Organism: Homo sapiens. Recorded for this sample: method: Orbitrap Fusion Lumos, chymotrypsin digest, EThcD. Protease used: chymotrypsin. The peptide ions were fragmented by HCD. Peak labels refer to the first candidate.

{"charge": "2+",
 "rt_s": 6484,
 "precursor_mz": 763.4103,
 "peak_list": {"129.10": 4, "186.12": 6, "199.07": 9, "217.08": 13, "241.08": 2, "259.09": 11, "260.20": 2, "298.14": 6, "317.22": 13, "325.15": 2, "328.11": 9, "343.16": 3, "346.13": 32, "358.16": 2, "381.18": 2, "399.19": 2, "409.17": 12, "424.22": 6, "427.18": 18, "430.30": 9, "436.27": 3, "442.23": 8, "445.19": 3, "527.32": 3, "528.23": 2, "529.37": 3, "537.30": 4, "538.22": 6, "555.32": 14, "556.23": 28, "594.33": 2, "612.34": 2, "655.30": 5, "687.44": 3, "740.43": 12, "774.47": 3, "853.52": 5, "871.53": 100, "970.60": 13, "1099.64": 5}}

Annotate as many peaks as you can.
{"260.20": "y2", "317.22": "y3", "430.30": "y4", "529.37": "y5", "687.44": "y7", "774.47": "y8", "871.53": "y9", "436.27": "y9^2", "970.60": "y10", "1099.64": "y11", "298.14": "b3", "427.18": "b4", "556.23": "b5", "655.30": "b6", "853.52": "y9-H2O", "409.17": "b4-H2O", "538.22": "b5-H2O", "399.19": "a4", "528.23": "a5", "186.12": "int GK", "199.07": "int SE-H2O", "217.08": "int SE", "241.08": "int EE-H2O", "259.09": "int EE", "328.11": "int SEE-H2O", "343.16": "int PSGT", "346.13": "int SEE", "358.16": "int EEV", "442.23": "int PSGTV", "445.19": "int VSEE", "555.32": "int PSGTVI"}

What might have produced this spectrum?
* (-17.03)-QVSEEVPSGTVIGKL: firm, 99%

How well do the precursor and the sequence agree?
The error is +1.6 ppm relative to the theoretical m/z of 763.4090.